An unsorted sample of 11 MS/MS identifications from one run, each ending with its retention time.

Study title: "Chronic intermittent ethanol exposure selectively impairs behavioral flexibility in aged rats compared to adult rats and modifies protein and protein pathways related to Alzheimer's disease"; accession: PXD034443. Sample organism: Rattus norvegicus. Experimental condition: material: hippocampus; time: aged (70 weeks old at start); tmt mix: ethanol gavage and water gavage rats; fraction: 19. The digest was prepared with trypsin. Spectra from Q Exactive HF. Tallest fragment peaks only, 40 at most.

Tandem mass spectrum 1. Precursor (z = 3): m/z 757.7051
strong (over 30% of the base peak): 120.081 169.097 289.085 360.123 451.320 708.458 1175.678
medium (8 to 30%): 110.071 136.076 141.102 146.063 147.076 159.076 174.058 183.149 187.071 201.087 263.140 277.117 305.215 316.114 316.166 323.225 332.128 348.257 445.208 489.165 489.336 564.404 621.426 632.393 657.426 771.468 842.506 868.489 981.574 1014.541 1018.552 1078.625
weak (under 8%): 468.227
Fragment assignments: imm. F at 120.081, imm. Y at 136.076, PA-CO internal at 141.102, a1 at 146.063, DA-CO internal at 159.076, PA internal at 169.097, b1 at 174.058, DA internal at 187.071, AE internal at 201.087, FE internal at 277.117, b2 at 289.085, cleaved tag at 305.215, DAE internal at 316.114, PAF internal at 316.166, a3 at 332.128, b3 at 360.123, PAFE internal at 445.208, y1 at 451.320, PPLC(+57.02) internal at 468.227, b4 at 489.165, y2 at 564.404, y3 at 621.426, y4 at 708.458, y5 at 868.489, y6 at 981.574, y7 at 1078.625, y8 at 1175.678
First choice: (+42.01)-MDAEYPAFEPPLC(+57.02)SGLK(+304.21) - secure, 99%
Eluted at 99.4 min

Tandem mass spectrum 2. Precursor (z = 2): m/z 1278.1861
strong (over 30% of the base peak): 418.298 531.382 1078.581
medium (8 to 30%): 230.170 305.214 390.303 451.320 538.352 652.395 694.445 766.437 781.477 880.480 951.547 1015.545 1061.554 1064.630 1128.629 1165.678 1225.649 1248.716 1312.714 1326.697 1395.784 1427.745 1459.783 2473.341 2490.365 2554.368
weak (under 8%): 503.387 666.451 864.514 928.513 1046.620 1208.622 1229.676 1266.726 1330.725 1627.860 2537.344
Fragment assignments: cleaved tag at 305.214, a1 at 390.303, b1 at 418.298, y1 at 451.320, a2 at 503.387, b2 at 531.382, y2 at 538.352, y3 at 652.395, a3 at 666.451, b3 at 694.445, y4 at 766.437, b4 at 781.477, b5-CH4SO at 864.514, y5 at 880.480, b5 at 928.513, b6-CH4SO at 951.547, b6 at 1015.545, y7-NH3 at 1061.554, b7-CH4SO at 1064.630, y7 at 1078.581, b7 at 1128.629, b8-CH4SO at 1165.678, y8-NH3 at 1208.622, y8 at 1225.649, b8 at 1229.676, b9-CH4SO at 1266.726, b9-H2O at 1312.714, y9 at 1326.697, b9 at 1330.725, y10 at 1427.745, b10-H2O at 1459.783, y12 at 1627.860
First choice: (+304.21)-LIYSM(+15.99)SLTTFPTNNNSK(+304.21) - secure, 99%
Eluted at 79.0 min

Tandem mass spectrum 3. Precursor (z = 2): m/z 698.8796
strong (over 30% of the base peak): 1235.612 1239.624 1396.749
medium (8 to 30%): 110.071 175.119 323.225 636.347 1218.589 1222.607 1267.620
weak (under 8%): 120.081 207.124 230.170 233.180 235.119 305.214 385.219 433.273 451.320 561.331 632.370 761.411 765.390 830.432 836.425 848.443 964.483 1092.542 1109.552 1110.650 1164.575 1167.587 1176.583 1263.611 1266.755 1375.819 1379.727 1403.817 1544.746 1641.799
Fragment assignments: imm. F at 120.081, y1 at 175.119, cleaved tag at 305.214, y3-NH3 at 385.219, b1 at 433.273, b2 at 561.331, b3 at 632.370, y5 at 636.347, b4 at 761.411, y6 at 765.390, b5-H2O at 830.432, y7 at 836.425, b5 at 848.443, y8 at 964.483, b7 at 1109.552, prec at 1396.749
First choice: (+304.21)-QQAESFNIR - secure, 99%
Eluted at 40.6 min

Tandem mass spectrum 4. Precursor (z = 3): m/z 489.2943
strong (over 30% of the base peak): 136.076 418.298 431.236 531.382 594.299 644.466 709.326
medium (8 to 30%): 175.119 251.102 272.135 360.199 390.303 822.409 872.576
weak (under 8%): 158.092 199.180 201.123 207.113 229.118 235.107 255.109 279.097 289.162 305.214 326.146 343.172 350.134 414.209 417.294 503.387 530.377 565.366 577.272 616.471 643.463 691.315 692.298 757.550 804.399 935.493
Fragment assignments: imm. Y at 136.076, y1-NH3 at 158.092, y1 at 175.119, LD-CO internal at 201.123, YA-CO internal at 207.113, LD internal at 229.118, YA internal at 235.107, DY-CO internal at 251.102, y2-NH3 at 272.135, DY internal at 279.097, y2 at 289.162, cleaved tag at 305.214, y3-NH3 at 343.172, DYA internal at 350.134, y3 at 360.199, a1 at 390.303, y4-NH3 at 414.209, b1 at 418.298, y4 at 431.236, a2 at 503.387, b2 at 531.382, y5-NH3 at 577.272, y5 at 594.299, a3 at 616.471, b3 at 644.466, y6-H2O at 691.315, y6-NH3 at 692.298, y6 at 709.326, b4 at 757.550, y7-H2O at 804.399, y7 at 822.409, b5 at 872.576, y8 at 935.493
First choice: (+304.21)-LLLLDYAANR - secure, 99%
Eluted at 86.0 min

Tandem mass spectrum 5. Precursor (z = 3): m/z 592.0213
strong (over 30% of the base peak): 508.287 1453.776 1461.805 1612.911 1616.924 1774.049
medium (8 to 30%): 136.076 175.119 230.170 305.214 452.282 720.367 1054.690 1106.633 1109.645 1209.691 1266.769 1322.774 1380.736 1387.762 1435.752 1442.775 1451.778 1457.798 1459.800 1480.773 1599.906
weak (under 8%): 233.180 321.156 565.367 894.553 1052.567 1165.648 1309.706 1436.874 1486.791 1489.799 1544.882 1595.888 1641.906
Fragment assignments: imm. Y at 136.076, y1 at 175.119, cleaved tag at 305.214, y2-NH3 at 321.156, b1 at 452.282, y4 at 508.287, b2 at 565.367, y6 at 720.367, b4 at 1054.690, y8 at 1209.691, b6 at 1266.769, y9 at 1322.774, b8 at 1436.874, prec at 1774.049
First choice: (+304.21)-FIGK(+304.21)PDVAYR - secure, 99%
Eluted at 55.2 min

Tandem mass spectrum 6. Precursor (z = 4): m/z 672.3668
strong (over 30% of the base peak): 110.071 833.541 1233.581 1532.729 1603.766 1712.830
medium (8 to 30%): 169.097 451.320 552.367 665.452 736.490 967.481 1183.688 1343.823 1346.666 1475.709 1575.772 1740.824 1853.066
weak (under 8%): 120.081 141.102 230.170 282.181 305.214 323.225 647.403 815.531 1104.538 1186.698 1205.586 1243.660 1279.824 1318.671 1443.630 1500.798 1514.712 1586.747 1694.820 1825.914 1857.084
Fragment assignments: imm. H at 110.071, imm. F at 120.081, PA-CO internal at 141.102, PA internal at 169.097, LPA internal at 282.181, cleaved tag at 305.214, y1 at 451.320, y2 at 552.367, y3 at 665.452, y4 at 736.490, y5-H2O at 815.531, y5 at 833.541, b5 at 967.481, b6 at 1104.538, a7 at 1205.586, b7 at 1233.581, a8 at 1318.671, b8 at 1346.666, b9 at 1475.709, b10-H2O at 1514.712, b10 at 1532.729, a11 at 1575.772, b11-NH3 at 1586.747, b11 at 1603.766, a12 at 1712.830, b12 at 1740.824
First choice: (+304.21)-DRFEDHEIEGAHLPALTK(+304.21) - secure, 99%
Eluted at 53.3 min

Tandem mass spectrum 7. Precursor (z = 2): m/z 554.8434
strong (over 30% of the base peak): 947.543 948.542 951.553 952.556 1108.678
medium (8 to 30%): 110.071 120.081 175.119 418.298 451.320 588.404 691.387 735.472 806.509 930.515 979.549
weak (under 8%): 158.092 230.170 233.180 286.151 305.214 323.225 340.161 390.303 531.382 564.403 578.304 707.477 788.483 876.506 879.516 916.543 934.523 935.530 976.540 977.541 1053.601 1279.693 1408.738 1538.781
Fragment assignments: imm. F at 120.081, y1-NH3 at 158.092, y1 at 175.119, y2-NH3 at 286.151, cleaved tag at 305.214, a1 at 390.303, b1 at 418.298, b2 at 531.382, y5 at 578.304, b3 at 588.404, y6 at 691.387, a4 at 707.477, b4 at 735.472, b5 at 806.509, prec at 1108.678
First choice: (+304.21)-LIGFAQR - secure, 99%
Probable second peptide in the scan: (+304.21)-LIQEQHPEEELIK(+304.21), charge 4, m/z 554.32; its peaks: y1 at 451.320, y2 at 564.403, b4 at 788.483, b5 at 916.543, b6 at 1053.601, b8 at 1279.693, b9 at 1408.738
Eluted at 60.3 min

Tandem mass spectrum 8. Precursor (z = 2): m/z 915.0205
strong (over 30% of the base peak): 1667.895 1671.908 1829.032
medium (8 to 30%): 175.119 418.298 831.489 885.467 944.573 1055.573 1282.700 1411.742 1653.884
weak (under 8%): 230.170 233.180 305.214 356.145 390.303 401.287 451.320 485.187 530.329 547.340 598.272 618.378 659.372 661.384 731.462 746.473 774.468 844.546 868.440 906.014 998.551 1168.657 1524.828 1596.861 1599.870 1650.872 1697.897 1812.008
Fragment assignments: y1 at 175.119, cleaved tag at 305.214, PEE internal at 356.145, a1 at 390.303, y3 at 401.287, b1 at 418.298, PEEE internal at 485.187, y4 at 530.329, b2 at 547.340, PEEEL internal at 598.272, y5 at 659.372, b3 at 661.384, a4 at 746.473, b4 at 774.468, b5 at 831.489, y7-NH3 at 868.440, y7 at 885.467, prec-H2O(2+) at 906.014, b6 at 944.573, y8 at 998.551, y9 at 1055.573, y10 at 1168.657, y11 at 1282.700, y12 at 1411.742, prec at 1829.032
First choice: (+304.21)-LENLGIPEEELLR - secure, 99%
Eluted at 88.4 min

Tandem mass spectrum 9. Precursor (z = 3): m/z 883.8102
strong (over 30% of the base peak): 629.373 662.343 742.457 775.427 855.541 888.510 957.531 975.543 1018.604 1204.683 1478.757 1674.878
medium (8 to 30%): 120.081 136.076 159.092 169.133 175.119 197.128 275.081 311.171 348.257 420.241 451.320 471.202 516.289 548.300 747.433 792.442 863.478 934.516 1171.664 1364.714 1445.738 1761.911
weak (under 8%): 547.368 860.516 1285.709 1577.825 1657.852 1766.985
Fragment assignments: imm. Y at 136.076, imm. W at 159.092, PV-CO internal at 169.133, y1 at 175.119, PV internal at 197.128, NC(+57.02) internal at 275.081, PVN internal at 311.171, b1 at 420.241, PVNC(+57.02) internal at 471.202, y4 at 516.289, b2 at 548.300, y5 at 629.373, b3 at 662.343, y6 at 742.457, a4 at 747.433, b4 at 775.427, y7 at 855.541, a5 at 860.516, b5 at 888.510, b6-H2O at 957.531, b6 at 975.543, y8 at 1018.604, b8 at 1171.664, y9 at 1204.683, b9 at 1285.709, y10 at 1364.714, b10 at 1445.738, y11 at 1478.757, y12 at 1577.825, y13-NH3 at 1657.852, y13 at 1674.878, y14 at 1761.911
First choice: (+304.21)-DQNLLSPVNC(+57.02)WYLLLNQVR - secure, 99%
Eluted at 103.8 min

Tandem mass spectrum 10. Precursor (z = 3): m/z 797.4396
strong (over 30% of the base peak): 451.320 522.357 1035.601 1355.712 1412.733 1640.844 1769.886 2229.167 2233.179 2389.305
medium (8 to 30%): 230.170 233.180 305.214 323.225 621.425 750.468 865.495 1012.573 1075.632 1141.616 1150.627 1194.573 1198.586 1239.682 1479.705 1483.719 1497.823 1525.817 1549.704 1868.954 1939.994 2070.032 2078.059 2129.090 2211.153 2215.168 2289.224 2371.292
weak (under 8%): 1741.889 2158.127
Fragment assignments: cleaved tag at 305.214, y1 at 451.320, y2 at 522.357, y3 at 621.425, y4 at 750.468, y5 at 865.495, b3 at 1012.573, y7 at 1035.601, b4 at 1141.616, y8 at 1150.627, b6 at 1355.712, b7 at 1412.733, a8 at 1497.823, b8 at 1525.817, b9 at 1640.844, a10 at 1741.889, b10 at 1769.886, b11 at 1868.954, b12 at 1939.994
First choice: (+304.21)-K(+304.21)C(+57.02)DEVDGIDEVAK(+304.21) - secure, 99%
Eluted at 52.3 min

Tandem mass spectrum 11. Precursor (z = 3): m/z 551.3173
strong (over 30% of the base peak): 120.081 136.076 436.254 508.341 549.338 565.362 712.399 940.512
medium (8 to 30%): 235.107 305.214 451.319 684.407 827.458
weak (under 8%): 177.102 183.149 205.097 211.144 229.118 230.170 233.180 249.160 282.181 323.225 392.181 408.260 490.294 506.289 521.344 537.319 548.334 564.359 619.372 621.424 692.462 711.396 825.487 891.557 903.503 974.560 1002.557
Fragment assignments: imm. F at 120.081, imm. Y at 136.076, FG-CO internal at 177.102, FG internal at 205.097, LD internal at 229.118, cleaved tag at 305.214, YLD internal at 392.181, a1 at 408.260, b1 at 436.254, y1 at 451.319, y2 at 508.341, a2 at 521.344, y3-NH3 at 548.334, b2 at 549.338, y3 at 565.362, a3 at 684.407, b3 at 712.399, b4 at 825.487, y5 at 827.458, b5 at 940.512
First choice: (+304.21)-MLYLDFGGK(+304.21) - secure, 99%
Eluted at 87.0 min